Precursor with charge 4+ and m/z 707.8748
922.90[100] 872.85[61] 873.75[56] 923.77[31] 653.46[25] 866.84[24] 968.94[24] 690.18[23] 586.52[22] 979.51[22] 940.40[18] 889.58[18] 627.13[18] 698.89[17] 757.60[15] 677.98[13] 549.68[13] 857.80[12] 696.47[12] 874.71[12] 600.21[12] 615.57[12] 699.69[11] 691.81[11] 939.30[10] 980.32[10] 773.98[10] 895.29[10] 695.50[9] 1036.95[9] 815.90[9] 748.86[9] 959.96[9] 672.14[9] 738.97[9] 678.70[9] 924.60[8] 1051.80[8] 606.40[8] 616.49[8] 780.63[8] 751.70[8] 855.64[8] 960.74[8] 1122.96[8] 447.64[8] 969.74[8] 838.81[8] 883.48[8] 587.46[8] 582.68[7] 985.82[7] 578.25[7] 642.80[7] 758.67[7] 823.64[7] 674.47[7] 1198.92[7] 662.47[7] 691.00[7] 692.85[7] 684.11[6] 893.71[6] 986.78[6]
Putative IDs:
1. FHLPVWLGFGEAFKDVIDGNPQTLK: high, 99%
Chemical formula: C135H198N32O35
Theoretical neutral mass: 2827.4697 Da
Cleavages seen: 10 of 24
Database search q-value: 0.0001
Ions assigned: 586.52 is y5, 757.60 is y7, 985.82 is y9, 866.84 is y16(2+), 940.40 is y17(2+), 968.94 is y18(2+), 780.63 is b6, 893.71 is b7, 447.64 is b7(2+), 549.68 is b9(2+), 751.70 is b13(2+), 815.90 is b14(2+), 922.90 is b16(2+), 979.51 is b17(2+), 653.46 is b17(3+), 1036.95 is b18(2+), 691.81 is b18(3+), 748.86 is b20(3+), 855.64 is y8-NH3, 872.85 is y8 or b15(2+), 587.46 is y5 M+1, 758.67 is y7 M+1

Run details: Material from Selaginella moellendorffii was analysed. The sample: run type: fraction series; material: green tissue; extract: native protein extract, size exclusion chromatography; fraction: SEC fraction 20. Peptides were generated by digestion with trypsin. Tandem mass spectra were obtained on Orbitrap Fusion Lumos. Expect fragment mass errors of up to 0.5 m/z.